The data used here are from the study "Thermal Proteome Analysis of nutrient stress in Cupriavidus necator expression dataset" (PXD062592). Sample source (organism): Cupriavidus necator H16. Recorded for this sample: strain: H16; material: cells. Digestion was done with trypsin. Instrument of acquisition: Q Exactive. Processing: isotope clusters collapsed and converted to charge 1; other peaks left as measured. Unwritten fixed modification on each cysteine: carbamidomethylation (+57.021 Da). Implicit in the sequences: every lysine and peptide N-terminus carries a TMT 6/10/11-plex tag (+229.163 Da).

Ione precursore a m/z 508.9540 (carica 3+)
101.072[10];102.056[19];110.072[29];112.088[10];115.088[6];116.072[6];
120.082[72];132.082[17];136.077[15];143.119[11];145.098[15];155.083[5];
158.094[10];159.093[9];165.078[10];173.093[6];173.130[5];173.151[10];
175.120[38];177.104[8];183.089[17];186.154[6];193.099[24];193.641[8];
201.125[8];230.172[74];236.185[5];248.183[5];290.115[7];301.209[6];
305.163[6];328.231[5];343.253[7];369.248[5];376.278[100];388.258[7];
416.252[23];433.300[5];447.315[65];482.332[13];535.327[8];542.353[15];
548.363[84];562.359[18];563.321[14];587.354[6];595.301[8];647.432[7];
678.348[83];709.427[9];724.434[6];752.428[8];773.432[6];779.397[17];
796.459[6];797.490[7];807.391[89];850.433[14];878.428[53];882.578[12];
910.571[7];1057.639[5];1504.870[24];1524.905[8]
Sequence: WFDEAVTAK, probability 0.99
Formula: C66[13C]8H111N13[15N]2O19
Matched intensity: 64%
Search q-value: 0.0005
Protein's organism: Cupriavidus necator
Measured neutral mass: 1523.840 Da
Marked peaks:
mz,ion
376.278,y1
447.315,y2
548.363,y3
647.432,y4
416.252,b1
563.321,b2
678.348,b3
807.391,b4
878.428,b5
388.258,a1
535.327,a2
779.397,a4
850.433,a5
145.098,TA-CO internal
155.083,TA-H2O internal
173.093,TA internal
173.130,VT-CO internal
201.125,VT internal
102.056,imm. E
120.082,imm. F
159.093,imm. W
230.172,whole tag